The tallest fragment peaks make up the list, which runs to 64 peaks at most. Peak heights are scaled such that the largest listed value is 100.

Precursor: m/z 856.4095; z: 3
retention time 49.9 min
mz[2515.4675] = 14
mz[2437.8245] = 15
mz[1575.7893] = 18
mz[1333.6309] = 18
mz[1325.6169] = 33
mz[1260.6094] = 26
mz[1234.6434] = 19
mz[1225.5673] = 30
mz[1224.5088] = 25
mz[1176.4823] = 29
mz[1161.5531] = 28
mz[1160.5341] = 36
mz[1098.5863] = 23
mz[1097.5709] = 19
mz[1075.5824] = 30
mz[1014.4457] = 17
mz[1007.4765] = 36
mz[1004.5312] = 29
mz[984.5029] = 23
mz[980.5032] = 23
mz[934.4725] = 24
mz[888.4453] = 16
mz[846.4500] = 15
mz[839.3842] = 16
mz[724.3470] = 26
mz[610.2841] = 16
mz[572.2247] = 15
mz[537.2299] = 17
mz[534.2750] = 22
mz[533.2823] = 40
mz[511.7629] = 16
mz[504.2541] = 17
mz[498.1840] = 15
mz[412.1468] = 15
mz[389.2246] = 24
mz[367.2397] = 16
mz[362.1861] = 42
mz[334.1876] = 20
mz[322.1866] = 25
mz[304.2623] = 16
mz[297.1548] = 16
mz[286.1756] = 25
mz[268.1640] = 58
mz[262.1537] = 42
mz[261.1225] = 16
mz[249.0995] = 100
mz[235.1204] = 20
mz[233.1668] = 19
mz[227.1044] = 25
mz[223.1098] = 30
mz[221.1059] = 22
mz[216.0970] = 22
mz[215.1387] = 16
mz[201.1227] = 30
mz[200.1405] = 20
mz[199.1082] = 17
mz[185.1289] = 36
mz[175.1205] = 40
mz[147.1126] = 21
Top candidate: YSNDGAALAELEEQ(deam)AASANKPNFR [0.75]; another sequence or form [0.25]
Observed mass: 2566.207 Da
Fragment matches:
mz[2515.4675] = 14 [?]
mz[2437.8245] = 15 [?]
mz[1575.7893] = 18 [y14]
mz[1333.6309] = 18 [y12]
mz[1325.6169] = 33 [?]
mz[1260.6094] = 26 [?]
mz[1234.6434] = 19 [?]
mz[1225.5673] = 30 [?]
mz[1224.5088] = 25 [?]
mz[1176.4823] = 29 [?]
mz[1161.5531] = 28 [?]
mz[1160.5341] = 36 [?]
mz[1098.5863] = 23 [?]
mz[1097.5709] = 19 [?]
mz[1075.5824] = 30 [y10]
mz[1014.4457] = 17 [?]
mz[1007.4765] = 36 [?]
mz[1004.5312] = 29 [y9]
mz[984.5029] = 23 [?]
mz[980.5032] = 23 [y18^2+]
mz[934.4725] = 24 [?]
mz[888.4453] = 16 [y16^2+]
mz[846.4500] = 15 [y7]
mz[839.3842] = 16 [?]
mz[724.3470] = 26 [?]
mz[610.2841] = 16 [?]
mz[572.2247] = 15 [?]
mz[537.2299] = 17 [?]
mz[534.2750] = 22 [?]
mz[533.2823] = 40 [y4]
mz[511.7629] = 16 [?]
mz[504.2541] = 17 [?]
mz[498.1840] = 15 [?]
mz[412.1468] = 15 [?]
mz[389.2246] = 24 [?]
mz[367.2397] = 16 [?]
mz[362.1861] = 42 [?]
mz[334.1876] = 20 [?]
mz[322.1866] = 25 [y2]
mz[304.2623] = 16 [?]
mz[297.1548] = 16 [?]
mz[286.1756] = 25 [?]
mz[268.1640] = 58 [?]
mz[262.1537] = 42 [?]
mz[261.1225] = 16 [?]
mz[249.0995] = 100 [?]
mz[235.1204] = 20 [?]
mz[233.1668] = 19 [?]
mz[227.1044] = 25 [?]
mz[223.1098] = 30 [a2]
mz[221.1059] = 22 [?]
mz[216.0970] = 22 [?]
mz[215.1387] = 16 [?]
mz[201.1227] = 30 [?]
mz[200.1405] = 20 [?]
mz[199.1082] = 17 [?]
mz[185.1289] = 36 [?]
mz[175.1205] = 40 [y1]
mz[147.1126] = 21 [?]

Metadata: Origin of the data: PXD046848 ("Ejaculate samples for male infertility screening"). Derived from Homo sapiens. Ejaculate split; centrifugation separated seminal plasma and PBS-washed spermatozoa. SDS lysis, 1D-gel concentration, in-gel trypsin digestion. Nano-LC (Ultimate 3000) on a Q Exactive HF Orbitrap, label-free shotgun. The sample: material: spermatozoa; clinical group: healthy normozoospermic fertile. The peptides come from proteins digested with trypsin. Instrument | Q Exactive HF.